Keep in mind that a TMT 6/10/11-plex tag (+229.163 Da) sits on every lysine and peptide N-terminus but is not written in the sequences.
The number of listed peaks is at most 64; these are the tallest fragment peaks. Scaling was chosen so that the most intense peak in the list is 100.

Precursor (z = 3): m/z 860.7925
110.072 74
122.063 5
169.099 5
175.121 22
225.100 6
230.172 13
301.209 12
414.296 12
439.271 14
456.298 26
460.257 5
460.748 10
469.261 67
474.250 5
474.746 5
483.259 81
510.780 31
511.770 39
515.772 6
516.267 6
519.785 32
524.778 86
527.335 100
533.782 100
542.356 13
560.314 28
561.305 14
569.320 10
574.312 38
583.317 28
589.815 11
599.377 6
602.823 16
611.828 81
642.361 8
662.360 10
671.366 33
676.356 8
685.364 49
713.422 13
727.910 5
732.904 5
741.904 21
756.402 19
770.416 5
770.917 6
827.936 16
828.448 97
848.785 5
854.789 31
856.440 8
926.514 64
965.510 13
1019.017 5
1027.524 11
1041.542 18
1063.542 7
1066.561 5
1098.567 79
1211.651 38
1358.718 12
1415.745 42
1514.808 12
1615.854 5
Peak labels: 175.121: y1 | 456.298: y4 | 527.335: y5 | 642.361: y6 | 756.402: y7 | 926.514: y9 | 1041.542: y10 | 1098.567: y11 | 1211.651: y12 | 1358.718: y13 | 1415.745: y14 | 1514.808: y15 | 1615.854: y16 | 301.209: b1 | 414.296: b2 | 542.356: b3 | 599.377: b4 | 713.422: b5 | 828.448: b6 | 965.510: b7 | 483.259: b7²⁺ | 1066.561: b8 | 533.782: b8²⁺ | 583.317: b9²⁺ | 611.828: b10²⁺ | 685.364: b11²⁺ | 741.904: b12²⁺ | 770.416: b13²⁺ | 827.936: b14²⁺ | 856.440: b15²⁺ | 1027.524: b18²⁺ | 439.271: y4-NH3 | 474.250: b7-H2O²⁺ | 474.746: b7-NH3²⁺ | 524.778: b8-H2O²⁺ | 574.312: b9-H2O²⁺ | 602.823: b10-H2O²⁺ | 676.356: b11-H2O²⁺ | 732.904: b12-H2O²⁺ | 854.789: parent-H2O³⁺ | 169.099: internal AP | 110.072: imm(H) | 230.172: whole tag | 770.917: b13²⁺+i
Top hit: ALQGNDHTVGFLGDGINDAPALR
ID confidence: 0.99
Calculated monoisotopic mass: 2579.3295 Da
Mass error: +10.1 ppm
Bond coverage: 20 of 22
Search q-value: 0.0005
Precursor neutral mass: 2579.356 Da
Stretches of unproven order: P20-L22

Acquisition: A single TMT-labelled proteomics run of an Erwinia sample, apparently testing acquisition settings (Top10 HCD, isolation width 2, stepped collision energy 45, 60 min gradient). The proteins were cleaved with trypsin. MS/MS fragmentation: HCD.